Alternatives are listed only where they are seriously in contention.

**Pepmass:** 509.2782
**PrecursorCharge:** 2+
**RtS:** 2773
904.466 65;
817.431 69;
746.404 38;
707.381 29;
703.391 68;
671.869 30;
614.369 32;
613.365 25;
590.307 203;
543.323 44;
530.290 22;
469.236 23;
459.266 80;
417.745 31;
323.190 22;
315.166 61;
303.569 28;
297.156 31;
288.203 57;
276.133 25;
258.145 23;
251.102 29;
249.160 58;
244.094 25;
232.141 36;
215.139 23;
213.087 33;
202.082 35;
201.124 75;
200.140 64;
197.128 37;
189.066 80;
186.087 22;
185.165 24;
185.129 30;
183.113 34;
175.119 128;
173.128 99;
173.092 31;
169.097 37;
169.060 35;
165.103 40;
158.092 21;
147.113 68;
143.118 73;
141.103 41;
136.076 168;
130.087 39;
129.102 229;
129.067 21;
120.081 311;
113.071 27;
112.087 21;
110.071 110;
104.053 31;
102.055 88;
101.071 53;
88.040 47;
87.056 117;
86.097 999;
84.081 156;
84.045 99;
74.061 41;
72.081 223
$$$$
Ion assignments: y1 (175.12) | y2 (232.14) | y4 (459.27) | y5 (590.31) | y6 (703.39) | y7 (817.43) | y8 (904.47) | b2 (201.12) | b3 (315.17) | y1-NH3 (158.09) | b2-H2O (183.11) | b3-H2O (297.16) | a2 (173.13) | int(SN) (202.08) | L/I immonium (86.10) | N immonium (87.06) | M immonium (104.05) | R-NH3 immonium (112.09)
Proposed peptide: LSNLMNLGR
Probability: 99%
Also possible: none
Chemical formula: C42H76N14O13S; Calculated monoisotopic mass: 1016.5437 Da; Precursor error: -1.8 ppm; Bond coverage: 7 of 8; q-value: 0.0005; From protein: Actin filament-associated protein 1-like 2 (AFAP1L2, Q17R10); Position in protein: 333-341; Order taken from the database: N6-L7

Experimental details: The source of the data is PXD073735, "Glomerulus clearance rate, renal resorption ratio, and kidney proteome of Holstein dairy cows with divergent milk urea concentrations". The sample material stems from Bos taurus. Cleaved with trypsin. Acquisition was done on Q Exactive HF.